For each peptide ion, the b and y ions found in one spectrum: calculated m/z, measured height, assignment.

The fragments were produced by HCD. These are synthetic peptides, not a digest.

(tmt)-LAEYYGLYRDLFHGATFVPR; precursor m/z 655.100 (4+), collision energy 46
m/z=175.119, relInt=420, label=y1;
m/z=272.172, relInt=520, label=y2;
m/z=343.254, relInt=500, label=b1;
m/z=371.240, relInt=130, label=y3;
m/z=414.291, relInt=440, label=b2;
m/z=518.309, relInt=290, label=y4;
m/z=543.334, relInt=870, label=b3;
m/z=619.356, relInt=270, label=y5;
m/z=679.869, relInt=80, label=b9++;
m/z=690.393, relInt=220, label=y6;
m/z=706.397, relInt=410, label=b4;
m/z=737.382, relInt=1000, label=b10++;
m/z=747.415, relInt=630, label=y7;
m/z=793.924, relInt=240, label=b11++;
m/z=867.459, relInt=280, label=b12++;
m/z=869.461, relInt=150, label=b5;
m/z=884.474, relInt=90, label=y8;
m/z=926.482, relInt=310, label=b6;
m/z=1039.566, relInt=90, label=b7

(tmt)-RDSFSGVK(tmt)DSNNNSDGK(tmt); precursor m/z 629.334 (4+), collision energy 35
m/z=193.639, relInt=20, label=b1++;
m/z=251.153, relInt=190, label=b2++;
m/z=274.666, relInt=20, label=y3++;
m/z=294.669, relInt=40, label=b3++;
m/z=368.203, relInt=20, label=b4++;
m/z=376.276, relInt=190, label=y1;
m/z=386.271, relInt=20, label=b1;
m/z=411.719, relInt=30, label=b5++;
m/z=433.297, relInt=1000, label=y2;
m/z=440.230, relInt=50, label=b6++;
m/z=445.931, relInt=50, label=b8+++;
m/z=484.273, relInt=770, label=b9+++;
m/z=489.764, relInt=30, label=b7++;
m/z=501.298, relInt=50, label=b2;
m/z=513.284, relInt=100, label=b10+++;
m/z=548.324, relInt=530, label=y3;
m/z=551.298, relInt=220, label=b11+++;
m/z=588.330, relInt=30, label=b3;
m/z=589.313, relInt=400, label=b12+++;
m/z=627.327, relInt=400, label=b13+++;
m/z=635.356, relInt=520, label=y4;
m/z=656.338, relInt=170, label=b14+++;
m/z=694.680, relInt=190, label=b15+++;
m/z=725.906, relInt=260, label=b9++;
m/z=749.399, relInt=160, label=y5;
m/z=768.905, relInt=20, label=y10++;
m/z=818.439, relInt=60, label=y11++;
m/z=826.444, relInt=260, label=b11++;
m/z=863.442, relInt=80, label=y6;
m/z=883.465, relInt=190, label=b12++;
m/z=940.487, relInt=90, label=b13++;
m/z=978.521, relInt=40, label=b7;
m/z=1007.516, relInt=40, label=y15++;
m/z=1041.516, relInt=30, label=b15++;
m/z=1064.517, relInt=110, label=y8

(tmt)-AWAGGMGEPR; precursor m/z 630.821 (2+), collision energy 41
m/z=175.119, relInt=490, label=y1;
m/z=272.172, relInt=1000, label=y2;
m/z=301.207, relInt=460, label=b1;
m/z=401.214, relInt=20, label=y3;
m/z=458.236, relInt=20, label=y4;
m/z=487.287, relInt=220, label=b2;
m/z=558.324, relInt=130, label=b3;
m/z=615.345, relInt=90, label=b4;
m/z=646.298, relInt=20, label=y6;
m/z=672.367, relInt=290, label=b5;
m/z=703.319, relInt=90, label=y7;
m/z=774.356, relInt=100, label=y8;
m/z=803.407, relInt=90, label=b6;
m/z=860.429, relInt=150, label=b7;
m/z=960.436, relInt=130, label=y9;
m/z=989.471, relInt=80, label=b8

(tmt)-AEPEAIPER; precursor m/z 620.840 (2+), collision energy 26
m/z=175.119, relInt=660, label=y1;
m/z=301.207, relInt=150, label=b1;
m/z=401.214, relInt=220, label=y3;
m/z=430.250, relInt=1000, label=b2;
m/z=585.336, relInt=650, label=y5;
m/z=656.345, relInt=630, label=b4;
m/z=811.431, relInt=950, label=y7;
m/z=840.466, relInt=710, label=b6;
m/z=940.473, relInt=160, label=y8;
m/z=1066.562, relInt=600, label=b8

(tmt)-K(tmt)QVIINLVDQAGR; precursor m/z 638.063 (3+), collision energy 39
m/z=175.119, relInt=130, label=y1;
m/z=232.140, relInt=40, label=y2;
m/z=294.218, relInt=100, label=b1++;
m/z=303.178, relInt=50, label=y3;
m/z=358.247, relInt=470, label=b2++;
m/z=407.781, relInt=1000, label=b3++;
m/z=431.236, relInt=640, label=y4;
m/z=464.323, relInt=910, label=b4++;
m/z=520.865, relInt=400, label=b5++;
m/z=546.263, relInt=150, label=y5;
m/z=577.887, relInt=720, label=b6++;
m/z=587.428, relInt=40, label=b1;
m/z=634.429, relInt=330, label=b7++;
m/z=645.331, relInt=200, label=y6;
m/z=683.963, relInt=80, label=b8++;
m/z=715.487, relInt=50, label=b2;
m/z=741.476, relInt=230, label=b9++;
m/z=758.416, relInt=100, label=y7;
m/z=805.506, relInt=30, label=b10++;
m/z=814.555, relInt=50, label=b3;
m/z=841.024, relInt=10, label=b11++;
m/z=872.458, relInt=230, label=y8;
m/z=927.639, relInt=50, label=b4;
m/z=985.543, relInt=190, label=y9;
m/z=1040.723, relInt=20, label=b5;
m/z=1098.627, relInt=100, label=y10;
m/z=1154.766, relInt=20, label=b6;
m/z=1197.695, relInt=30, label=y11;
m/z=1325.754, relInt=30, label=y12

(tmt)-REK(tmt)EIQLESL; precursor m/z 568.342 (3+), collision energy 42
m/z=132.102, relInt=340, label=y1;
m/z=193.639, relInt=20, label=b1++;
m/z=219.134, relInt=340, label=y2;
m/z=258.161, relInt=10, label=b2++;
m/z=386.271, relInt=40, label=b1;
m/z=436.790, relInt=50, label=b3++;
m/z=501.311, relInt=430, label=b4++;
m/z=515.314, relInt=70, label=b2;
m/z=557.853, relInt=290, label=b5++;
m/z=621.882, relInt=1000, label=b6++;
m/z=678.424, relInt=170, label=b7++;
m/z=742.945, relInt=160, label=b8++;
m/z=786.461, relInt=10, label=b9++;
m/z=1001.614, relInt=10, label=b4;
m/z=1114.698, relInt=20, label=b5;
m/z=1242.757, relInt=10, label=b6

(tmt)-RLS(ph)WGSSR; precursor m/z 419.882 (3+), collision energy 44
m/z=175.095, relInt=10, label=y3++;
m/z=175.119, relInt=460, label=y1;
m/z=193.639, relInt=900, label=b1++;
m/z=250.181, relInt=40, label=b2++;
m/z=262.151, relInt=160, label=y2;
m/z=349.183, relInt=210, label=y3;
m/z=386.271, relInt=90, label=b1;
m/z=406.204, relInt=1000, label=y4;
m/z=499.355, relInt=150, label=b2;
m/z=592.284, relInt=120, label=y5

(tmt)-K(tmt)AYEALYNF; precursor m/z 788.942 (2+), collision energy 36
m/z=166.086, relInt=30, label=y1;
m/z=280.129, relInt=50, label=y2;
m/z=475.789, relInt=710, label=b4++;
m/z=511.308, relInt=1000, label=b5++;
m/z=567.850, relInt=570, label=b6++;
m/z=587.428, relInt=90, label=b1;
m/z=649.381, relInt=130, label=b7++;
m/z=658.465, relInt=60, label=b2;
m/z=706.403, relInt=100, label=b8++;
m/z=821.529, relInt=60, label=b3;
m/z=950.571, relInt=250, label=b4;
m/z=1021.608, relInt=350, label=b5;
m/z=1134.692, relInt=170, label=b6;
m/z=1297.756, relInt=30, label=b7

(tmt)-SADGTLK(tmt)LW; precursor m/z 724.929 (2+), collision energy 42
m/z=205.097, relInt=30, label=y1;
m/z=317.202, relInt=260, label=b1;
m/z=388.239, relInt=180, label=b2;
m/z=503.266, relInt=1000, label=b3;
m/z=560.288, relInt=80, label=b4;
m/z=566.342, relInt=200, label=b7++;
m/z=622.884, relInt=50, label=b8++;
m/z=661.335, relInt=210, label=b5;
m/z=675.439, relInt=180, label=y3;
m/z=774.419, relInt=130, label=b6;
m/z=788.523, relInt=70, label=y4;
m/z=889.571, relInt=20, label=y5;
m/z=946.592, relInt=330, label=y6;
m/z=1061.619, relInt=80, label=y7;
m/z=1132.656, relInt=40, label=y8